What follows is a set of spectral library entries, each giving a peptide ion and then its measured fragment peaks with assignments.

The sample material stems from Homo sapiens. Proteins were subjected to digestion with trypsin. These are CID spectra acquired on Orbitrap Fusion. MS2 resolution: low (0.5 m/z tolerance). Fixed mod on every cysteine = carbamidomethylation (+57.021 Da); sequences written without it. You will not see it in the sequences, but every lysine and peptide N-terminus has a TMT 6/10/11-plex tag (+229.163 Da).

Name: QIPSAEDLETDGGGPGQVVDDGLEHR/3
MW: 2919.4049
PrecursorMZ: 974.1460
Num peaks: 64
471.36 260
521.63 279
611.35 403 y5
612.38 120 y5 isotope
623.33 169
652.90 160
661.42 196 y12++
664.18 758
689.83 108 y13++
726.27 318 y6
727.33 152 y6 isotope
747.18 513 y15++
768.25 231
769.27 168
813.45 139
841.25 232 y7
854.88 333 y17++
857.23 219
863.19 164
868.92 147
875.28 264
887.28 189
910.47 152
919.67 103 y18++
922.15 125
930.06 177
934.11 120
938.07 168
939.01 193
940.18 264 y8
941.12 298
942.41 556 a7
946.08 223
947.32 347
949.92 151
952.95 999
954.47 147
956.24 620
959.38 117
962.53 219
1039.21 164 y9
1040.26 145
1067.99 166
1077.00 262
1083.23 177
1084.40 161
1099.40 247
1100.39 165
1114.00 110
1184.32 116
1185.34 122
1212.36 230 b9
1213.28 142 b9 isotope
1225.61 113 y24++
1295.39 108
1321.46 116 y12
1322.48 134
1373.77 143 b25++
1428.60 267 b11
1429.61 234 b11 isotope
1542.75 104 b13
1594.83 133
1599.82 154 b14
1600.77 160 b14 isotope
Certainty: confident

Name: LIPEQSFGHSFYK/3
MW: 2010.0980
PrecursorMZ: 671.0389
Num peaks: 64
366.57 51
376.43 87 y1
377.79 49
431.32 53
447.12 85
450.17 75
456.39 163 b2
458.24 67
472.33 88
481.19 299
520.74 51
526.79 656
539.46 130 y2
577.20 146
584.54 166
585.64 79
591.27 89
602.23 94
603.64 67
606.44 158
620.55 244
628.23 54
629.78 97
632.07 45
633.87 101
641.39 46
647.89 60
649.53 65
650.80 48
654.39 224 b10-H2O++ or a4
656.98 69
659.76 999
662.35 82
663.49 74
682.37 53 b4
686.42 128 y3
687.67 74
711.41 57
728.32 79
731.38 77
750.65 64
754.23 93
755.26 61
769.68 61
773.36 249 y4
774.45 88 y4 isotope
779.01 90
818.68 46
825.24 51
830.38 61
859.33 93
860.41 55
898.66 63
918.85 68
927.60 60
949.87 52
960.30 189
961.68 193
1045.51 56
1051.12 164
1052.13 130
1053.26 45
1101.27 90
1102.26 68
Certainty: confident

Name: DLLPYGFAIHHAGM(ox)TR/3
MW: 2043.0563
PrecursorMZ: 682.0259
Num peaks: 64
344.99 37 b1
376.38 25
381.31 25
413.39 45
416.30 25
444.96 42
458.32 20 b2
480.31 34
487.55 55
504.35 25
505.43 20
518.50 47
544.82 27
551.51 89
553.96 40
564.40 22
571.53 103 b3
599.80 42
601.44 72
607.47 24
624.34 138 b15+++
625.55 31
628.35 24
629.63 23
631.96 38
646.38 29
647.35 27
649.25 79
650.26 45
655.10 148
657.77 42
660.65 999
661.93 42
664.42 82
665.91 39
667.13 36
669.88 52
671.02 22
673.40 104
688.34 54 y6
689.63 24
705.60 21
733.28 27
734.33 29
743.18 29
747.18 33
747.84 33
761.28 56
770.88 20
783.03 65
825.24 79 y7
826.39 21 y7 isotope
831.30 22 b5
842.59 40
888.23 93 b6
889.37 33 b6 isotope
943.52 32
944.41 32
945.37 29
1088.27 34
1106.25 58
1107.32 32
1219.34 88 b9
1220.48 46 b9 isotope
Certainty: confident